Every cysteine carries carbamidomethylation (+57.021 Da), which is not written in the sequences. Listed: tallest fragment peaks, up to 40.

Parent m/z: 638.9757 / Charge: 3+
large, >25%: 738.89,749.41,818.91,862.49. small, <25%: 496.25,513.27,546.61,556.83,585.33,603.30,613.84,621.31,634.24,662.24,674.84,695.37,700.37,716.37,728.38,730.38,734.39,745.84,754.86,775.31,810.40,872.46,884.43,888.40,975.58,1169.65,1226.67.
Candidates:
1) FMCSYGGHILPRPHDK (secure, 99%)
Modifications: only the fixed ones
Elemental formula: C85H127N25O22S2
Calculated mass: 1913.9029 Da
Precursor mass error: +1.2 ppm
Explained intensity: 79%
Bonds covered: 11 of 15
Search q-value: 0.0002
Order not fixed by the main ion series: P11-R12, P13-K16
Interpreted peaks: {"496.25": "y4", "556.83": "y9^2", "585.33": "y10^2", "603.30": "int. PRPHD", "613.84": "y11^2", "695.37": "y12^2", "730.38": "y13-17^2", "738.89": "y13^2", "749.41": "y6", "810.40": "y14-17^2", "818.91": "y14^2", "862.49": "y7", "884.43": "y15^2", "975.58": "y8", "1169.65": "y10", "1226.67": "y11"}

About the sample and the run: The sample derives from Arabidopsis thaliana. Experimental condition: material: rosette leaf, StrepTactin affinity eluate. enzyme=trypsin. MS used: Q Exactive.